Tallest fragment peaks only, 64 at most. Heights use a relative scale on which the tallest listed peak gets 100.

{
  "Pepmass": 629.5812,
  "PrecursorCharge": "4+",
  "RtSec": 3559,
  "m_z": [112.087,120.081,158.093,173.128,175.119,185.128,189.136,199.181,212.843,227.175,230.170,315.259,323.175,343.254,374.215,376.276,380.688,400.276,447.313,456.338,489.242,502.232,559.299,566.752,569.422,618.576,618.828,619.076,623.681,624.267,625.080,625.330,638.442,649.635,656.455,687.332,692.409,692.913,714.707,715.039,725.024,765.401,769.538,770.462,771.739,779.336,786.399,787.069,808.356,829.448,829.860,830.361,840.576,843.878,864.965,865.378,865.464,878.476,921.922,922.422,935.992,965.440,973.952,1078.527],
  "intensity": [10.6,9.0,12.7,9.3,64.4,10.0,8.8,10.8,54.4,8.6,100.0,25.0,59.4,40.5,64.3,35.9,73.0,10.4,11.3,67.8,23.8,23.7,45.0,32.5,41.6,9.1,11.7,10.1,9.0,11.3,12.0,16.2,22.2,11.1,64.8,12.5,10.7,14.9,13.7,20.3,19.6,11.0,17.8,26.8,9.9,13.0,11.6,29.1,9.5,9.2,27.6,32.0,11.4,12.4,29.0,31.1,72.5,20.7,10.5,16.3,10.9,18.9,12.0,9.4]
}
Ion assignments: y1 at 175.119; y3 at 374.215; y4 at 489.242; y5 2+ at 323.175; y6 2+ at 380.688; y9 2+ at 502.232; y10 2+ at 566.752; y11 2+ at 624.267; y18 2+ at 973.952; y18 3+ at 649.635; y19 3+ at 687.332; y20 3+ at 725.024; b1 at 343.254; b2 at 456.338; b3 at 569.422; b4 at 656.455; b5 at 769.538; b6 at 840.576; b11 2+ at 692.409; b15 2+ at 878.476; b16 2+ at 935.992; b18 3+ at 714.707; y1-NH3 at 158.093; y14-NH3 2+ at 779.336; y15-NH3 2+ at 829.860; y16-NH3 2+ at 865.378; y17-NH3 2+ at 921.922; y18-NH3 2+ at 965.440; y20-NH3 2+ at 1078.527; b4-H2O at 638.442; a1 at 315.259; parent-H2O 4+ at 625.080; parent-NH3 4+ at 625.330; int. LA at 185.128; int. LI-CO at 199.181; int. LI at 227.175; imm R-NH3 at 112.087; cleaved tag at 230.170; b11 2+ 13C at 692.913; b18 3+ 13C at 715.039; y15-NH3 2+ 13C at 830.361; y17-NH3 2+ 13C at 922.422
Sequence: [TMT6plex]-ILISLATGNRDEGGEDRDQAR
Confidence in the match: 0.99
Elemental formula: C100[13C]4H176N33[15N]O38
Calculated mass: 2514.2989 Da
Bond coverage: 14 of 20
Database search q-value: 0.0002
Organism: Equus caballus
Precursor neutral mass: 2514.296 Da
Residues the ladder does not order: T7-R10, G13-E15, Q19-A20

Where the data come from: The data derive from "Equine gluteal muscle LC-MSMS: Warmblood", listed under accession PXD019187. The sample was sourced from Equus caballus. The sample: strain: Warmblood; material: gluteus medius muscle; mixed groups: myofibrillar myopathy and control horses in one TMT10 set; extract: RIPA buffer protein extract, tryptic peptides. Proteins were proteolysed with trypsin. The spectra were recorded on Q Exactive HF.